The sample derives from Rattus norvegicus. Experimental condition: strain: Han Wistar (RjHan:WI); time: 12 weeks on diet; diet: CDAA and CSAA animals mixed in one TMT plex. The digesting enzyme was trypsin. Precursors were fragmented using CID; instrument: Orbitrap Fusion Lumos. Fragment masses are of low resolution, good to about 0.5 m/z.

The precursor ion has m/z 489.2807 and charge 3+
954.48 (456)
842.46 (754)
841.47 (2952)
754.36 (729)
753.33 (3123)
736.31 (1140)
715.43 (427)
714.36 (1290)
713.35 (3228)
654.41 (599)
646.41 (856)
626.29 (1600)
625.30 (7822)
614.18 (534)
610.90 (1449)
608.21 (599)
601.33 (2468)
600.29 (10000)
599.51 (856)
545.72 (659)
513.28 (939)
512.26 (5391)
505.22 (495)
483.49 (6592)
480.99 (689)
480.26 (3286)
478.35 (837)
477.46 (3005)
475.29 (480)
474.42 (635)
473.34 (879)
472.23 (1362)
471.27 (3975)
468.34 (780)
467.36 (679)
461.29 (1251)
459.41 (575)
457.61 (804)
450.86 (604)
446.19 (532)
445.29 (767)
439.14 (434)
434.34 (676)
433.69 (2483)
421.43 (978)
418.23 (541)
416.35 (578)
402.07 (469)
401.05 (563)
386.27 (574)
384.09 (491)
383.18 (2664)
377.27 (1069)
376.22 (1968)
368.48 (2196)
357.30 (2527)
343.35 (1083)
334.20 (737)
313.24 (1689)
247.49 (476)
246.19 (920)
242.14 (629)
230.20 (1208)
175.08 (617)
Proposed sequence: (+229.16)-LQELQLEHAR
How sure: 0.99
Competing matches: none found
Formula: C61[13C]4H109N18[15N]O19; Calculated mass: 1464.8252 Da; Mass error: -3.3 ppm; Intensity explained: 68%; Cleavages seen: 9 of 9; Peptide ends: one end was not made by the enzyme; Order not fixed by the main ion series: none
Ion assignments: 175.08 (y_1) | 246.19 (y_2) | 313.24 (y_5²⁺) | 343.35 (b_1) | 357.30 (b_4²⁺) | 383.18 (y_3) | 384.09 (y_3 13C) | 421.43 (b_5²⁺) | 433.69 (y_7²⁺) | 471.27 (b_2) | 472.23 (b_2 13C) | 483.49 (p-H2O³⁺) | 512.26 (y_4) | 513.28 (y_4 13C) | 600.29 (b_3) | 601.33 (b_3 13C) | 610.90 (b_8²⁺) | 625.30 (y_5) | 626.29 (y_5 13C) | 646.41 (b_9²⁺) | 713.35 (b_4) | 714.36 (b_4 13C) | 736.31 (y_6-NH3) | 753.33 (y_6) | 754.36 (y_6 13C) | 841.47 (b_5) | 842.46 (b_5 13C) | 954.48 (b_6)